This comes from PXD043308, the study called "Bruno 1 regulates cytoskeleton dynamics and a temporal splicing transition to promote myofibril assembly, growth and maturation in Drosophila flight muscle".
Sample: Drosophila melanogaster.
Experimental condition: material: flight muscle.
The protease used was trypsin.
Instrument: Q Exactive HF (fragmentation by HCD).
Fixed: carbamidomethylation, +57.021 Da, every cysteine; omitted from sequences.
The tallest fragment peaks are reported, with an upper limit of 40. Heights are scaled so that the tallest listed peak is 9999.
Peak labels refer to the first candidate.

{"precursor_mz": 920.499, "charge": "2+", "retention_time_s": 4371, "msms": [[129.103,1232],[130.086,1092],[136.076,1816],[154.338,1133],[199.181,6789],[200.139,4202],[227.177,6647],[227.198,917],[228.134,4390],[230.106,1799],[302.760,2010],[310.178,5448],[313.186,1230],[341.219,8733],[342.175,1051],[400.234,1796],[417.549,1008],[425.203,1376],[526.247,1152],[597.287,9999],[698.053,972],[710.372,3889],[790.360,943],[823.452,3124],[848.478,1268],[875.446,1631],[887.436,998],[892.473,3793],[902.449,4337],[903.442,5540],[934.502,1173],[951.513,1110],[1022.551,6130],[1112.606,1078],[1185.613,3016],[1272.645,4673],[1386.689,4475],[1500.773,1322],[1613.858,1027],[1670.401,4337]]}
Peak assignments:
- 310.178: y2 +YK
- 425.203: y3 +D
- 526.247: y4 +T
- 597.287: y5 +A
- 710.372: y6 +I
- 823.452: y7 +L
- 951.513: y8 +Q
- 1022.551: y9 +A
- 1185.613: y10 +Y
- 1272.645: y11 +S
- 1386.689: y12 +N
- 227.177: b2 +LL
- 341.219: b3 +N
- 129.103: y1-H2O
- 130.086: y1-NH3
- 1112.606: b10-H2O
- 199.181: a2
- 200.139: int LN-CO
- 228.134: int LN
- 313.186: int AQL
- 342.175: int NLN
- 136.076: immonium Y
Likeliest peptide: LLNLNSYAQLIATDYK
Confidence: firm
Runners-up: none close
Monoisotopic mass: 1838.9778 Da
Bond coverage: 13 of 15
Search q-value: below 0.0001
Protein match: GH07286p (Dmel\CG13850, Q9VD14)
Protein positions: 402-417
Taxon: Drosophila melanogaster
Observed mass: 1838.983 Da
Order not shown by the fragments: Y15-K16